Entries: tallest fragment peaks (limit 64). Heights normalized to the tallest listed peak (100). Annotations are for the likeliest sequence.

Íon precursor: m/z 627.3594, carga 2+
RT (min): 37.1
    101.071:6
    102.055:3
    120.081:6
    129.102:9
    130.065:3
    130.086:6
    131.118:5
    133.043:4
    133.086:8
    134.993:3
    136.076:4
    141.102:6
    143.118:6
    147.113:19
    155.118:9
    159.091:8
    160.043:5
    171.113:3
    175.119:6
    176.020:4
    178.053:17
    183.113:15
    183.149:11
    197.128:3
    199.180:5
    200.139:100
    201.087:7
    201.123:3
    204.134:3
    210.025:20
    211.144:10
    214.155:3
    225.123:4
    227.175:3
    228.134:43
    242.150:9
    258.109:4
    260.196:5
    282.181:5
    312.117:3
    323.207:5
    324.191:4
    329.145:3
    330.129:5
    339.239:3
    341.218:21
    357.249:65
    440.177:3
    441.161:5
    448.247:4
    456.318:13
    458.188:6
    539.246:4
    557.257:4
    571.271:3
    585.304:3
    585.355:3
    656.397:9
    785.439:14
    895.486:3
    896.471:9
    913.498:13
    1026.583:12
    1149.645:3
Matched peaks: y1 +K 147.113, y2 +I 260.196, y3 +P 357.249, y4 +V 456.318, y5 +E 585.355, y6 +A 656.397, y7 +E 785.439, y8 +Q 913.498, y9 +L 1026.583, b2 +NL 228.134, b3 +L 341.218, y1-H2O 129.102, y1-NH3 130.086, y3-H2O 339.239, y8-H2O 895.486, y8-NH3 896.471, y8-H2O 2+ 448.247, b3-H2O 323.207, b3-NH3 324.191, a2 200.139, internal PI-CO 183.149, internal VP 197.128, internal LL-CO 199.180, internal EA 201.087, internal PI 211.144, internal LQ-CO 214.155, internal LL 227.175, internal LQ 242.150, internal QE 258.109, internal EAE-H2O 312.117, internal QEA 329.145, internal EAE 330.129, internal QEAE 458.188, Q immonium 101.071, E immonium 102.055
Likeliest peptide: NLLQEAEVPIK
Posterior probability: 0.99
Mods: none
Chemical formula: C56H96N14O18
Calculated mass: 1252.7027 Da
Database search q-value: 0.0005
Neutral mass: 1252.704 Da

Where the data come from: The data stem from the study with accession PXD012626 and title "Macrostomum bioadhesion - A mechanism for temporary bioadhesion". The sample was obtained from Macrostomum lignano. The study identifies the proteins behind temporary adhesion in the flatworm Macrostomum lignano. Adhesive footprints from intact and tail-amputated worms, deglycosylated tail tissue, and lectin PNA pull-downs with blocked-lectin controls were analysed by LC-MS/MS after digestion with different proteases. Conditions of this sample: strain: DV1; material: adhesive footprints. Proteins were proteolysed with trypsin. Fragmentation by HCD; spectra measured on Q Exactive.